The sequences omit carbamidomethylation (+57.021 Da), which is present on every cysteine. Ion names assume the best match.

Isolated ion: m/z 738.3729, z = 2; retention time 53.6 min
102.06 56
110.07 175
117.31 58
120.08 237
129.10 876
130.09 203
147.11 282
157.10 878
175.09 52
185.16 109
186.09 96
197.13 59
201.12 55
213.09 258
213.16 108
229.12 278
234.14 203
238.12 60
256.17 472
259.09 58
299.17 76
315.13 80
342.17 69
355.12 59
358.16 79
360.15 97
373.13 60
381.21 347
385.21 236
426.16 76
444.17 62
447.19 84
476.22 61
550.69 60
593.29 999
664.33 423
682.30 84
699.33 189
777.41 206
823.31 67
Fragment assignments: y1 (147.11) | y2 (234.14) | y3 (381.21) | y5 (593.29) | y6 (664.33) | y7 (777.41) | b1 (157.10) | b2 (256.17) | b3 (385.21) | b6 (699.33) | y1-NH3 (130.09) | b6-NH3 (682.30) | a1 (129.10) | internal NA (186.09) | internal VE-CO (201.12) | internal PD (213.09) | internal VE (229.12) | internal EE (259.09) | internal NAL (299.17) | internal ENA (315.13) | internal EEN-H2O (355.12) | internal PDF (360.15) | internal EEN (373.13) | internal EENA (444.17) | internal PDFS (447.19) | E immonium (102.06) | F immonium (120.08)
Assignment: (+43.01)-LVEENALAPDFSK [0.99]
PTMs: carbamylation on the N-terminus; Formula: C65H102N16O23; Theoretical neutral mass: 1474.7304 Da; Bonds covered: 9 of 12; Protein: Multimerin-1 (MMRN1, Q13201); Protein's organism: Homo sapiens; Stretches of unproven order: E4-A6, P9-D10

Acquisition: The analysed material came from Homo sapiens. Conditions of this sample: material: lung tissue; clinical group: lung squamous cell carcinoma tumor; method: label-free LC-MS/MS, Q Exactive, basic reversed-phase fractionation; fraction: bRPLC fraction 10. Cleavage enzyme: trypsin. The spectra were recorded with HCD fragmentation.